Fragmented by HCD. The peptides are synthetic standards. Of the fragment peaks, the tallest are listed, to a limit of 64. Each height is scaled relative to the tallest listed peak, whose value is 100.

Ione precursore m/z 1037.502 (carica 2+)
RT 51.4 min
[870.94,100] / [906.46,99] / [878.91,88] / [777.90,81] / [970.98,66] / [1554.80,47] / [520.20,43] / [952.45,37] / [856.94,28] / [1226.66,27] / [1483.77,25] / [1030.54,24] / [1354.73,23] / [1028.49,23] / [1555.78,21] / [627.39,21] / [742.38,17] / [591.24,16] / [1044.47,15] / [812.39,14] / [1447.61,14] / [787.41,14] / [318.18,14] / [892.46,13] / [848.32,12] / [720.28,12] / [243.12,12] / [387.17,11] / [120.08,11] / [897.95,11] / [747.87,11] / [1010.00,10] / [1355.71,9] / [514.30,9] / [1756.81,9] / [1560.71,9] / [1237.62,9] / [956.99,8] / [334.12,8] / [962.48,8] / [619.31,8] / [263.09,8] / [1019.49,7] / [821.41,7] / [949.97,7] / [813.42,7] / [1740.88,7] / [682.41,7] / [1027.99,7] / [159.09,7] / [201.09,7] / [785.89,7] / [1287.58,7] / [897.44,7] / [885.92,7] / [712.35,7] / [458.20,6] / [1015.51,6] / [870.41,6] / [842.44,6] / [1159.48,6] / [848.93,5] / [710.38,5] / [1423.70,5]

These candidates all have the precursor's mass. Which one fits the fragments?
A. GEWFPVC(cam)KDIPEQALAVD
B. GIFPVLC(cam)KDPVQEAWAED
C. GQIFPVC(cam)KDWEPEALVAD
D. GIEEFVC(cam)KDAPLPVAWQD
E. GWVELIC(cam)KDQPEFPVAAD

B - GIFPVLC(cam)KDPVQEAWAED.

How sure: secure, 99%
What each peak is: b15++ at 870.94, b16++ at 906.46, y15++ at 878.91, b14++ at 777.90, b17++ at 970.98, b14 at 1554.80, y4 at 520.20, y16++ at 952.45, b11 at 1226.66, b13 at 1483.77, b9 at 1030.54, b12 at 1354.73, precursor-H2O++ at 1028.49, b6 at 627.39, b13++ at 742.38, y5 at 591.24, y9 at 1044.47, y12 at 1447.61, b7 at 787.41, b3 at 318.18, y6 at 720.28, internal EAW at 387.17, Imm-F at 120.08, b16-NH3++ at 897.95, b5 at 514.30, y15 at 1756.81, y13 at 1560.71, y3 at 334.12, b17-NH3++ at 962.48, y2 at 263.09, b15 at 1740.88, Imm-W at 159.09, internal EA at 201.09, y11 at 1287.58, internal EAWA at 458.20, y15-NH3++ at 870.41, y10 at 1159.48